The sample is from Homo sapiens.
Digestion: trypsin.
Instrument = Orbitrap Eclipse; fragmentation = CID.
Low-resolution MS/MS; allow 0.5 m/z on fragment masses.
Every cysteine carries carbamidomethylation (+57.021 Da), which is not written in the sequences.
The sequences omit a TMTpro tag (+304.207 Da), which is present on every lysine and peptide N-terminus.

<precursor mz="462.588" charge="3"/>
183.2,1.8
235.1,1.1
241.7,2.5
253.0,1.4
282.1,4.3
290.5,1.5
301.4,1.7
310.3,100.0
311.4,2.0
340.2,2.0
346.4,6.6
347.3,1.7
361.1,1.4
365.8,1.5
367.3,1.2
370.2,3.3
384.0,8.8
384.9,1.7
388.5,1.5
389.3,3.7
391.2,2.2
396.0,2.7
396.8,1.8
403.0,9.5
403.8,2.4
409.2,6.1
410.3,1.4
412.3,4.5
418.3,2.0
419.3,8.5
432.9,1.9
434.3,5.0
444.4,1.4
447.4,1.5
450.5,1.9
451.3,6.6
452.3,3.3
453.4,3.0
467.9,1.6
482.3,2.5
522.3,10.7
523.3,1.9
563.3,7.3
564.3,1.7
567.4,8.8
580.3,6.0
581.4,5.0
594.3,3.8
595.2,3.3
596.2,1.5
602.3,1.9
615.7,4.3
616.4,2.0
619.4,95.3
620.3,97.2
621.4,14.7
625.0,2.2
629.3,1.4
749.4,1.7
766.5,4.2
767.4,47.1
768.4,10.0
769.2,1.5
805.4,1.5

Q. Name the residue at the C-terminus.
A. H, histidine.

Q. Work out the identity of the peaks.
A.
- y3, 409.2
- y4, 522.3
- y5, 619.4
- y5 2+, 310.3
- y6, 766.5
- y6 2+, 384.0
- y7 2+, 412.3
- b1, 434.3
- b2, 563.3
- b3, 620.3
- b4, 767.4
- b7 2+, 567.4
- y3 isotope, 410.3
- y4 isotope, 523.3
- b2 isotope, 564.3
- b3 isotope, 621.4
- b4 isotope, 768.4

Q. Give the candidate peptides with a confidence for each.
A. EEGFPIRPH
Confidence: 99%